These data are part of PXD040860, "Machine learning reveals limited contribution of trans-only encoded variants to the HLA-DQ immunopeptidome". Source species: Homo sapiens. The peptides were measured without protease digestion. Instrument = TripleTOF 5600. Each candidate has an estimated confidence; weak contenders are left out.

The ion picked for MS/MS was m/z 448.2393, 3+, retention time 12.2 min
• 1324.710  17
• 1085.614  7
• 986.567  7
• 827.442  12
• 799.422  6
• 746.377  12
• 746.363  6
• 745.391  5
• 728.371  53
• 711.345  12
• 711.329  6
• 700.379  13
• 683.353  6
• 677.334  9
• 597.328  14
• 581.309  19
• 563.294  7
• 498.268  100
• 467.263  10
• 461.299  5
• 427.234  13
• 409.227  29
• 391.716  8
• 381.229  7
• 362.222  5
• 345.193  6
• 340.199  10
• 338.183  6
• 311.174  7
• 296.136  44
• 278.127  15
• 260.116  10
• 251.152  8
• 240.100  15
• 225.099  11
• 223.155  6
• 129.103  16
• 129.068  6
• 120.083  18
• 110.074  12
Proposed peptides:
- EQVKNFVASHIA: confident
PTMs: none | Molecular formula: C60H95N17O18 | Theoretical neutral mass: 1341.7041 Da | Precursor mass error: -6.0 ppm | Intensity explained: 73% | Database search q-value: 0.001 | Protein's organism: Homo sapiens | Order taken from the database: E1-Q2, K4-F6, H10-A12
Fragment matches:
ion	m/z
y5	498.27
b6-18	728.37
internal ASH	296.14
y4-18	409.23
b5-18	581.31
imm F	120.08
internal ASH-18	278.13
b2-18	240.10
y6	597.33
y4	427.23
imm H	110.07
b7-18	827.44
b6	746.38
internal SH	225.10
y3	340.20
b4-18	467.26
internal HI	251.15
y9	986.57
y10	1085.61
internal SHI	338.18
internal HI-28	223.16